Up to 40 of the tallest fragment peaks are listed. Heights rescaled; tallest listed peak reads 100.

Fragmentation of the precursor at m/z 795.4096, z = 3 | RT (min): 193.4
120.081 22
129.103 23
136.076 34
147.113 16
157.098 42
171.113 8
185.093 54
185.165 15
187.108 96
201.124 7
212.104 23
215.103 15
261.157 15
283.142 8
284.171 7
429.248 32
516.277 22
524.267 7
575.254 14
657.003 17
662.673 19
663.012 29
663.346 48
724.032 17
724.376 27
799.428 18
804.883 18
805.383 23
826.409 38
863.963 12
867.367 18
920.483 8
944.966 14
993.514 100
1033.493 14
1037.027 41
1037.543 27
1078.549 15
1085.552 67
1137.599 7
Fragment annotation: {"993.514": "y17^2", "187.108": "a2", "1085.552": "y19^2", "185.093": "int PS", "663.346": "y6", "157.098": "int PS-28", "1037.027": "y18^2", "826.409": "y7", "136.076": "Y immonium", "429.248": "y4", "129.103": "y1-18", "120.081": "F immonium", "516.277": "y5", "147.113": "y1", "215.103": "b2", "261.157": "y2", "283.142": "int PAN", "1137.599": "y10"}
Candidate sequences:
1) DVPSPYEVRGFPTIYFSPANK (99%)
Mods: none; Molecular formula: C112H162N26O32; Calculated monoisotopic mass: 2383.1848 Da; Mass error: +9.3 ppm; Explained intensity: 66%; Source protein: Protein disulfide-isomerase A3 (PDIA3, P30101); Position in protein: 440-460; Species: Homo sapiens; Observed mass: 2383.207 Da

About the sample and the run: organism=Homo sapiens. Recorded for this sample: material: colorectal tissue, microdissected cells (FFPE); clinical group: normal mucosa. Fragmented using HCD.